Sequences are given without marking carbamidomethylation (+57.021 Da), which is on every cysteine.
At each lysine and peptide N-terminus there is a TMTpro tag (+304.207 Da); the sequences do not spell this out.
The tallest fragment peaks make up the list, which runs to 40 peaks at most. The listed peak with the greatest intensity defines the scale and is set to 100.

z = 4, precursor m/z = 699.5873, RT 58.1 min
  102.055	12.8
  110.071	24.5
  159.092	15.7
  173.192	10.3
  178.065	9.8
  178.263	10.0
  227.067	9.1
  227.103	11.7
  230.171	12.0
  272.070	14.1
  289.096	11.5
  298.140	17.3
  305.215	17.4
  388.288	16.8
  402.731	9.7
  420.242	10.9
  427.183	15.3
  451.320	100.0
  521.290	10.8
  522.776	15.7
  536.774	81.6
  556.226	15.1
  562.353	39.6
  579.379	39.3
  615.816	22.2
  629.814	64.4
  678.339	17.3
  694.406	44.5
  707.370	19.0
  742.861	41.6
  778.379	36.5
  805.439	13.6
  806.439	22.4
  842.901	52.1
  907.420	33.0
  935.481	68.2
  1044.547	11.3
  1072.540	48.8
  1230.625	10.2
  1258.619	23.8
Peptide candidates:
#1 DTWVEHWPEAEECQDQK (0.99)
Mods: only the fixed ones | Calculated mass: 2794.3154 Da | Error: +1.7 ppm | Matched intensity: 89% | From protein: Complement C3 (C3, P01027) | Taxon: Mus musculus
Interpreted peaks:
451.320	y1
579.379	y2
694.406	y3
420.242	b1
521.290	b2
707.370	b3
806.439	b4
935.481	b5
1072.540	b6
536.774	b6^2
1258.619	b7
629.814	b7^2
678.339	b8^2
742.861	b9^2
778.379	b10^2
842.901	b11^2
907.420	b12^2
562.353	y2-NH3
805.439	y4-NH3
402.731	y4-H2O^2
1044.547	a6
1230.625	a7
227.103	PE internal
289.096	CQ internal
298.140	PEA internal
427.183	PEAE internal
556.226	PEAEE internal
102.055	Imm-E
110.071	Imm-H
159.092	Imm-W
305.215	tag ion

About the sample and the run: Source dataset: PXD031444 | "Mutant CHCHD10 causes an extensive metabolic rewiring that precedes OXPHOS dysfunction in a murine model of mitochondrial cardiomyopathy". The sample originates from Mus musculus. Digestion: trypsin. Run on Orbitrap Fusion Lumos, fragmented with HCD.